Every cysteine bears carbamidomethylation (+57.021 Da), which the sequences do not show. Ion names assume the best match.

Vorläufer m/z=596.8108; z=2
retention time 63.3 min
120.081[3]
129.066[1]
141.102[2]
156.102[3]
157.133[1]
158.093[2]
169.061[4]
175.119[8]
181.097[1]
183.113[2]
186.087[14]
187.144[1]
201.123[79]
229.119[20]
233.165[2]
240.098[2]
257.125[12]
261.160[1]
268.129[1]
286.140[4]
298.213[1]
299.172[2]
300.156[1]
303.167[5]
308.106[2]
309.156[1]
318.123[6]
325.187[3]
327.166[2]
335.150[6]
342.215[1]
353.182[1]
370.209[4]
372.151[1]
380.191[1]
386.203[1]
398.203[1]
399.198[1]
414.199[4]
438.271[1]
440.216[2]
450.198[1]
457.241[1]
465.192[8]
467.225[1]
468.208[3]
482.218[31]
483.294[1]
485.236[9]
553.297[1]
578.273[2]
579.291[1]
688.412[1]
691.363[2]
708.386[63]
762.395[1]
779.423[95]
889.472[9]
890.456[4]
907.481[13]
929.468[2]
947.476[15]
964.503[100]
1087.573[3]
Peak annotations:
964.503: y8
779.423: y6
201.123: a2
708.386: y5
482.218: y3
229.119: b2
947.476: y8-NH3
186.087: internal GQ
907.481: y7
257.125: internal GQA
485.236: b5
465.192: y3-NH3
175.119: y1
335.150: y2
318.123: y2-NH3
370.209: internal IGQA
286.140: b3
890.456: y7-NH3
414.199: b4
468.208: b5-NH3
120.081: Imm-F
578.273: y4-NH3
158.093: y1-NH3
233.165: internal IF-CO
308.106: internal FC
299.172: internal IGQ
691.363: y5-NH3
298.213: internal AII
762.395: y6-NH3
457.241: a5
467.225: b5-H2O
261.160: internal IF
386.203: a4
268.129: b3-H2O
Best candidate: DIGQAIIFCR
Est. probability: 99%
PTMs: only the fixed ones
Molecular formula: C52H85N15O15S
Calculated mass: 1191.6070 Da
Error: +0.0 ppm
Intensity explained: 90%
Bonds covered: 7 of 9
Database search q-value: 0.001
Cleavage: one end was not made by the enzyme
Residues whose order the peaks leave open: D1-I2

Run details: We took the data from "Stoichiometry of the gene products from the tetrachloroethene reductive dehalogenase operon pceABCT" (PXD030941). The digestion used trypsin. The spectra were recorded on Orbitrap Exploris 480.